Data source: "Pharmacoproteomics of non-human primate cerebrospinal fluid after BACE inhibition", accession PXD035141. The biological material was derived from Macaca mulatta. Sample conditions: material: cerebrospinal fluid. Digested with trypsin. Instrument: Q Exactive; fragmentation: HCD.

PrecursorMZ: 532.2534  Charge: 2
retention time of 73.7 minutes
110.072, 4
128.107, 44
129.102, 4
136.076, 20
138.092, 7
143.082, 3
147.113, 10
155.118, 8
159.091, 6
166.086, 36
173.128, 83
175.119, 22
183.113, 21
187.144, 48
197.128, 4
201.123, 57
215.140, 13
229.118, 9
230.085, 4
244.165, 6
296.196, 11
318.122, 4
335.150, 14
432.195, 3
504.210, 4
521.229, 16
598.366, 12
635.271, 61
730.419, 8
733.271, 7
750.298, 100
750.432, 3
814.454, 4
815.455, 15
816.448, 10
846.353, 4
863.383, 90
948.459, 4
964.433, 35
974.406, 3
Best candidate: VTIDNWC(+57.02)R (confidence 0.99)
Mods: carbamidomethylation on C7; Precursor mass error: +0.5 ppm; Intensity explained: 74%; Cleavages seen: 7 of 7; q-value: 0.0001; Measured neutral mass: 1062.492 Da; Order not shown by the fragments: none
Peak assignments: y5 at 750.298, y6 at 863.383, a2 at 173.128, y4 at 635.271, b2 at 201.123, internal TI-CO at 187.144, y7 at 964.433, y1 at 175.119, b2-H2O at 183.113, y3 at 521.229, y2 at 335.150, internal TI at 215.140, b3-H2O at 296.196, internal ID at 229.118, y5-NH3 at 733.271, imm(W) at 159.091, y2-NH3 at 318.122, y6-NH3 at 846.353, internal TI-H2O at 197.128, y6^2 at 432.195